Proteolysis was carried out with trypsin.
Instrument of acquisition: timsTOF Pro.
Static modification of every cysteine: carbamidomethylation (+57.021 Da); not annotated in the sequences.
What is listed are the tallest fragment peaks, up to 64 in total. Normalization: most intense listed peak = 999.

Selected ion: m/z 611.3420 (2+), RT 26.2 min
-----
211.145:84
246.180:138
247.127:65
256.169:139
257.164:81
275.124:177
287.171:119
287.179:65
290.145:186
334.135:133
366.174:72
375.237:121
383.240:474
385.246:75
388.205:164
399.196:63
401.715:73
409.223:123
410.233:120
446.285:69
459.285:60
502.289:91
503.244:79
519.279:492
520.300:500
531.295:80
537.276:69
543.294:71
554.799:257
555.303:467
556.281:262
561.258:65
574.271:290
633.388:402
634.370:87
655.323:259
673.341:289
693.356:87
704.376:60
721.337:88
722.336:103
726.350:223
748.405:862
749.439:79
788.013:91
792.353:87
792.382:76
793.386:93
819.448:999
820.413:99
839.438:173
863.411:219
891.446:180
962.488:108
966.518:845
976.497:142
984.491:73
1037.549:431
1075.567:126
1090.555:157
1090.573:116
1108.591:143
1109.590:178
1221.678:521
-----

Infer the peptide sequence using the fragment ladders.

The precursor at m/z 611.3420 with charge 2+ has a neutral mass of 1220.669 Da.

y ions read from the C-terminal end; the starting point is water plus a proton (19.018):
y2 246.180: +227.162 = tentatively K + V, order unknown
y3 383.240: +137.060 = H
y4 520.300: +137.060 = H
y5 633.388: +113.088 = L/I
y6 748.405: +115.017 = D
y7 819.448: +71.043 = A
y8 966.518: +147.070 = F
y9 1037.549: +71.031 = A
y10 1108.591: +71.042 = A
The last y ion falls 113.09 short of MH+, which corresponds to L/I

b series, N-terminal end first, starting from the mass of a proton (1.007):
b? 256.169: +255.162 = tentatively R + V, order unknown
b? 839.438: +583.269 = a stretch of undetermined residues
b? 976.497: +137.059 = H
b? 1075.567: +99.070 = V
MH+ - H2O - last b ion: 128.10 = K

IAAFADLHHVK, calculated mass 1220.667 Da, is the peptide that was matched. The steps do not tell L from I, so the letters chosen there are not shown by the ladders.

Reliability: 99%
Fragment assignments: 246.180 = y2; 383.240 = y3; 520.300 = y4; 633.388 = y5; 748.405 = y6; 819.448 = y7; 410.233 = y7++; 966.518 = y8; 1037.549 = y9; 519.279 = y9++; 1108.591 = y10; 554.799 = y10++; 256.169 = b3; 839.438 = b8; 976.497 = b9; 1075.567 = b10; 502.289 = y4-H2O; 401.715 = y7-NH3++; 1090.573 = y10-H2O; 1221.678 = parent; 275.124 = int HH; 1109.590 = y10 isotope